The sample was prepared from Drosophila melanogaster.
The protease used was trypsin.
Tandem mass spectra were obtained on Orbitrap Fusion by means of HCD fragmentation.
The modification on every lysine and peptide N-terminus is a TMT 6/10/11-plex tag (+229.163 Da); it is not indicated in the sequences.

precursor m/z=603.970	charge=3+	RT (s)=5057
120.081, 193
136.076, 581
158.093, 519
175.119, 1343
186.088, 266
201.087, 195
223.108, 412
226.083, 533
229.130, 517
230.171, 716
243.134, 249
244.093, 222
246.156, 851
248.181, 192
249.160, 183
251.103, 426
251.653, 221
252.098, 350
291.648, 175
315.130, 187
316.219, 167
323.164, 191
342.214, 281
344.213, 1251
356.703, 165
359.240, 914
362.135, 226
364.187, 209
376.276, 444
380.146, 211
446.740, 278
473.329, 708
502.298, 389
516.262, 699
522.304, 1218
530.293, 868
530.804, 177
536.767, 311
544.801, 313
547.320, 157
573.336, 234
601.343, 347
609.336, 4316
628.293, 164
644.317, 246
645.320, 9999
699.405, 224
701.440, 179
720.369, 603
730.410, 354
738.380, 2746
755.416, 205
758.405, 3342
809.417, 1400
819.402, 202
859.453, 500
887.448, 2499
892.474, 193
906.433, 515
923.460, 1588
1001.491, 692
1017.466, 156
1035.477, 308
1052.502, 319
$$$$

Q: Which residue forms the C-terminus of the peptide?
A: It is arginine (R).

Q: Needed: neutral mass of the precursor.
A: Result 1808.888 Da; calc: (m/z − 1.00728) × 3.

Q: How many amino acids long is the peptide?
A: 13 residues in total.

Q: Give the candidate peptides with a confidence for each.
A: {"NWDLENAESYIAR": "very strong, 99%"}

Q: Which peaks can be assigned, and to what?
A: 136.076 immonium Y | 158.093 y1-NH3+ | 175.119 y1+ | 186.088 int. NA | 201.087 int. AE | 223.108 int. SY-CO | 226.083 int. EN-H2O | 229.130 y2-NH3+ | 230.171 intact tag | 243.134 int. LE | 244.093 int. EN | 246.156 y2+ | 251.103 int. SY | 315.130 int. ENA | 316.219 a1+ | 342.214 y3-NH3+ | 344.213 b1+ | 359.240 y3+ | 362.135 int. ESY-H2O | 364.187 int. SYI | 380.146 int. ESY | 502.298 a2+ | 522.304 y4+ | 530.293 b2+ | 609.336 y5+ | 628.293 b3-NH3+ | 645.320 b3+ | 720.369 y6-H2O+ | 730.410 a4+ | 738.380 y6+ | 758.405 b4+ | 809.417 y7+ | 859.453 a5+ | 887.448 b5+ | 906.433 y8-NH3+ | 923.460 y8+ | 1001.491 b6+ | 1035.477 y9-NH3+ | 1052.502 y9+